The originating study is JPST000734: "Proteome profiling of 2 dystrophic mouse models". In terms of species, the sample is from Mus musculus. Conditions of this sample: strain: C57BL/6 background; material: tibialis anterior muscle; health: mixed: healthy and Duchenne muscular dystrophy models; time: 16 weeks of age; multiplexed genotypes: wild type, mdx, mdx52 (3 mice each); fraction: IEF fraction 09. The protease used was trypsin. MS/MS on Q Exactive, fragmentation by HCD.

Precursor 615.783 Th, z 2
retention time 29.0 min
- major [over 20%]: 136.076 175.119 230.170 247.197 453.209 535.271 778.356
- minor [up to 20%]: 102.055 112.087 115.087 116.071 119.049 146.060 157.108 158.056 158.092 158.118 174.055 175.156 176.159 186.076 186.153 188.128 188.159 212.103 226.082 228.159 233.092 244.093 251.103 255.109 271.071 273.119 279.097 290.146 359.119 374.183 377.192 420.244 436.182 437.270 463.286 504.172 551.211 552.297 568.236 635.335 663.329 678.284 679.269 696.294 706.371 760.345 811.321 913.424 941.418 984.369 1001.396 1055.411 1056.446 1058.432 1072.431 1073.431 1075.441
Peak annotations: 175.119 [y1 +R]; 290.146 [y2 +D]; 453.209 [y3 +Y]; 568.236 [y4 +D]; 696.294 [y5 +Q]; 811.321 [y6 +D]; 420.244 [b1 +[TMT6plex]-W[Trp->Kynurenin]]; 535.271 [b2 +D]; 663.329 [b3 +Q]; 778.356 [b4 +D]; 941.418 [b5 +Y]; 1056.446 [b6 +D]; 157.108 [y1-H2O]; 158.092 [y1-NH3]; 273.119 [y2-NH3]; 436.182 [y3-NH3]; 551.211 [y4-NH3]; 678.284 [y5-H2O]; 679.269 [y5-NH3]; 760.345 [b4-H2O]; 635.335 [a3]; 913.424 [a5]; 244.093 [internal DQ]; 251.103 [internal DY-CO]; 279.097 [internal DY]; 359.119 [internal DQD]; 112.087 [Imm-R-NH3]; 136.076 [Imm-Y]; 230.170 [whole tag]
Best match: [TMT6plex]-W[Trp->Kynurenin]DQDYDR - probable
Mods: a TMT 6/10/11-plex tag on the N-terminus and oxidation to kynurenine on W1; Molecular formula: C50[13C]4H76N13[15N]O19; Theoretical neutral mass: 1229.5516 Da; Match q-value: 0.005; Protein match: Twinfilin-2 (Twf2, Q9Z0P5); Protein positions: 49-55; Species: Mus musculus; Measured neutral mass: 1229.551 Da